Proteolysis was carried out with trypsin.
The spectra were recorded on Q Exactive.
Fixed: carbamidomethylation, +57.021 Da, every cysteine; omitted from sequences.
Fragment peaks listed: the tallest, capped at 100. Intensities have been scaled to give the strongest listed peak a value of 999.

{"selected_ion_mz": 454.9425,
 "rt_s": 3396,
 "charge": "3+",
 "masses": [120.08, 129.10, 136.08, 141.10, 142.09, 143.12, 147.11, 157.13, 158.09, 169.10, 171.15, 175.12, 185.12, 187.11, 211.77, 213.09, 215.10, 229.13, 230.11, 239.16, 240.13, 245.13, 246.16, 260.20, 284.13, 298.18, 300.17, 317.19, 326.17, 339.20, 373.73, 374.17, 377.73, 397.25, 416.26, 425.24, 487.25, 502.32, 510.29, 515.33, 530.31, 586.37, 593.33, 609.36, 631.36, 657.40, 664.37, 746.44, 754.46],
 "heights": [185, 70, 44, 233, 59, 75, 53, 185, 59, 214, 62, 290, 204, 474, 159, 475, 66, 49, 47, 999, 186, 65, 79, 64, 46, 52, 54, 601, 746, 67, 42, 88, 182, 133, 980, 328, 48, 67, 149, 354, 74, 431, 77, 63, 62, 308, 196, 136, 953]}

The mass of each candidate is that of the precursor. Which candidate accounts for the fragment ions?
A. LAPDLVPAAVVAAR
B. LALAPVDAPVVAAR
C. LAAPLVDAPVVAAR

Select A (LAPDLVPAAVVAAR).

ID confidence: high
Assignments: 416.26 y4 | 754.46 y8 | 326.17 int. PDL | 317.19 y3 | 213.09 int. PD | 586.37 y6 | 515.33 y5 | 425.24 int. PDLV | 657.40 y7 | 175.12 y1 | 141.10 int. AP-CO | 169.10 int. AP | 240.13 int. PAA | 157.13 a2 | 377.73 y8^2+ | 510.29 b5 | 246.16 y2 | 593.33 int. PDLVPA | 339.20 int. VPAA | 609.36 b6 | 158.09 y1-NH3 | 300.17 y3-NH3 | 229.13 y2-NH3 | 284.13 int. APD